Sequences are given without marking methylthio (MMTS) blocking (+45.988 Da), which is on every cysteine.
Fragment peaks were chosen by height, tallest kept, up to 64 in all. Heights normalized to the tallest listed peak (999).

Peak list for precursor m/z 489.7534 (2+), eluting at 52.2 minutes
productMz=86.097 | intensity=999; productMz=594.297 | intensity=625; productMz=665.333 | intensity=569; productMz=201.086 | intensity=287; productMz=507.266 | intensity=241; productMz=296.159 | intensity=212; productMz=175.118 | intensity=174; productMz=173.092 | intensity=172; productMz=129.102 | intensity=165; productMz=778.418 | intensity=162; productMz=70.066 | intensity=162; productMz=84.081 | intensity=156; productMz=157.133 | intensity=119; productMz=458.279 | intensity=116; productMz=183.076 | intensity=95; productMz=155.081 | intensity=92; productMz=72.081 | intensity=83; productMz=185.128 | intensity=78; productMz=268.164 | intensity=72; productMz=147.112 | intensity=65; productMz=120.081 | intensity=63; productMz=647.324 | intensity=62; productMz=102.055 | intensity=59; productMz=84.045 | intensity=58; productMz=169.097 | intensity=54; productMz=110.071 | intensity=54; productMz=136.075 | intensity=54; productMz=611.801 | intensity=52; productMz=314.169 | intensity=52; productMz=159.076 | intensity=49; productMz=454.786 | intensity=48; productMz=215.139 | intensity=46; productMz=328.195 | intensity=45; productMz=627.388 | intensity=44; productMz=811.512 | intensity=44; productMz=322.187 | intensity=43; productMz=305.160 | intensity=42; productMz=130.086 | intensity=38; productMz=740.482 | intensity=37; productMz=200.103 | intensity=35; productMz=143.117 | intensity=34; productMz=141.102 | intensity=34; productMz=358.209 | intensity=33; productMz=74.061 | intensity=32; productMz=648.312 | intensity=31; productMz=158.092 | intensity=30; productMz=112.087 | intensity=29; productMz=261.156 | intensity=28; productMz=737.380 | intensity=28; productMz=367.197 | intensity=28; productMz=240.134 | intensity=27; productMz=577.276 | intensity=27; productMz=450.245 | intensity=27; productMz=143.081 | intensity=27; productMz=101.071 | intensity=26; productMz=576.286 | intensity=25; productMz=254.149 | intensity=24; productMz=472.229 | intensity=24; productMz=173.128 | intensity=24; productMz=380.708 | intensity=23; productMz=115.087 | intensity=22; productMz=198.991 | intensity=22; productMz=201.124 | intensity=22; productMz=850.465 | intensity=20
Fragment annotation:
| m/z | ion |
|---|---|
| 175.118 | y1 +R |
| 322.187 | y2 +F |
| 450.245 | y3 +Q |
| 507.266 | y4 +G |
| 594.297 | y5 +S |
| 665.333 | y6 +A |
| 778.418 | y7 +L |
| 201.086 | b2 +EA |
| 314.169 | b3 +L |
| 158.092 | y1-NH3 |
| 305.160 | y2-NH3 |
| 576.286 | y5-H2O |
| 577.276 | y5-NH3 |
| 647.324 | y6-H2O |
| 648.312 | y6-NH3 |
| 380.708 | y7-H2O^2 |
| 183.076 | b2-H2O |
| 296.159 | b3-H2O |
| 367.197 | b4-H2O |
| 102.055 | a1 |
| 173.092 | a2 |
| 157.133 | internal-AL-CO |
| 159.076 | internal-AS |
| 185.128 | internal-AL |
| 84.045 | imm. E-H2O |
| 86.097 | imm. L/I |
| 101.071 | imm. Q |
| 112.087 | imm. R-NH3 |
| 120.081 | imm. F |
Best match: EALASGQFR (prob. 99%)
Modifications: none
Chemical formula: C42H67N13O14
Precursor mass error: -0.8 ppm
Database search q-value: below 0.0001

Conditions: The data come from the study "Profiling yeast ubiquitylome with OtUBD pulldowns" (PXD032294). Taxonomy: Saccharomyces cerevisiae. Conditions of this sample: material: whole cell lysate, affinity pulldown eluate; medium: YPD; time: mid-exponential phase. Cleaved with trypsin. Which instrument? Q Exactive.